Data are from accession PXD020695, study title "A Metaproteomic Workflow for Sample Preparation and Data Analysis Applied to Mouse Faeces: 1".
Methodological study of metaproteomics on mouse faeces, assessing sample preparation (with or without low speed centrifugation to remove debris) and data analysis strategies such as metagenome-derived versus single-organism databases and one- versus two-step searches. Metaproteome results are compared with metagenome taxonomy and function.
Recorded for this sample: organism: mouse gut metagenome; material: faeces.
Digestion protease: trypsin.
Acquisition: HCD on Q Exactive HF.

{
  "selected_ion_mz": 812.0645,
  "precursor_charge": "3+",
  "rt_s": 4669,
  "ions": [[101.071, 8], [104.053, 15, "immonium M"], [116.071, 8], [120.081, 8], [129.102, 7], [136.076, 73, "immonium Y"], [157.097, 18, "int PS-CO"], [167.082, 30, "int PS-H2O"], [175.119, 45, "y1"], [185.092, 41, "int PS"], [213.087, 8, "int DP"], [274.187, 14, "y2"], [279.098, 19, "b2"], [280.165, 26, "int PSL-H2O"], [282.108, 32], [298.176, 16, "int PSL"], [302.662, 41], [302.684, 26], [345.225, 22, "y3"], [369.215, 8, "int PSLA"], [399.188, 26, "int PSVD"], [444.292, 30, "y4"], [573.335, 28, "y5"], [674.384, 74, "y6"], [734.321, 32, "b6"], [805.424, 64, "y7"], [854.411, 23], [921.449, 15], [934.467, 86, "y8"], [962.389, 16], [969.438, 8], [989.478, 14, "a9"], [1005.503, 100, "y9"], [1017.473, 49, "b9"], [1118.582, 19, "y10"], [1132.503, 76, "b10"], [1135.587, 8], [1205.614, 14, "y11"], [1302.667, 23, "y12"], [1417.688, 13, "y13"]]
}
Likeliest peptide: YDANRNPSVDPSLAEMTEVAVR (prob. 0.99)
PTMs: none
Calculated monoisotopic mass: 2433.1594 Da
Backbone bonds with an ion: 15 of 21
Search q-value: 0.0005
Measured neutral mass: 2433.172 Da